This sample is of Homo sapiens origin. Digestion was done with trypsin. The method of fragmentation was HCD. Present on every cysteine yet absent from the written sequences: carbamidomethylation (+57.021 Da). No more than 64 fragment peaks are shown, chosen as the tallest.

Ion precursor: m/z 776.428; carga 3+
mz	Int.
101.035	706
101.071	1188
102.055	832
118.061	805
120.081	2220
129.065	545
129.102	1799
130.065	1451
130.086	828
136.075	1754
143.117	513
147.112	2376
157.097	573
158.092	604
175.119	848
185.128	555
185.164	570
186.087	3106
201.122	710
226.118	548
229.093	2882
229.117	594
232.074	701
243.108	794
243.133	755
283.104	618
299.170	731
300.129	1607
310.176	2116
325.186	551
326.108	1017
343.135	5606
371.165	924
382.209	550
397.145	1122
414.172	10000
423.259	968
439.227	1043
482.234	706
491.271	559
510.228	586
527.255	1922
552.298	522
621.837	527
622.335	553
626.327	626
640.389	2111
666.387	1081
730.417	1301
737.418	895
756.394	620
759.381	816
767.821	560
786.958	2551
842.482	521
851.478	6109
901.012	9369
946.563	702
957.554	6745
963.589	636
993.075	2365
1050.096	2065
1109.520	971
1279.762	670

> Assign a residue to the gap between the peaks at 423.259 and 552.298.
Measured gap 129.039 versus residue mass 129.043: a match to glutamate (E).

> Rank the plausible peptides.
1) [Carbamyl]-GQNALVELQTQRPIALELYK [0.99]

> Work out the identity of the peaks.
101.035 is b1, 101.071 is Q immonium, 102.055 is E immonium, 129.102 is y1-H2O, 130.086 is y1-NH3, 136.075 is Y immonium, 147.112 is y1, 158.092 is NA-CO internal, 185.128 is AL internal, 186.087 is NA internal, 201.122 is VE-CO internal, 229.093 is b2, 229.117 is VE internal, 243.108 is QN internal, 243.133 is EL internal, 299.170 is NAL internal, 310.176 is y2, 326.108 is b3-NH3, 343.135 is b3, 397.145 is b4-NH3, 414.172 is b4, 423.259 is y3, 510.228 is b5-NH3, 527.255 is b5, 552.298 is y4, 626.327 is b6, 666.387 is y11^2+, 730.417 is y12^2+, 786.958 is y13^2+, 842.482 is y14-H2O^2+, 851.478 is y14^2+, 901.012 is y15^2+, 946.563 is y8, 957.554 is y16^2+, 993.075 is y17^2+, 1050.096 is y18^2+

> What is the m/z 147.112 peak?
The identity of the m/z 147.112 peak is y1: the last residue (K), charge 1+.

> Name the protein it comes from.
HBS1-like protein (HBS1L, Q9Y450), residues 638 to 657.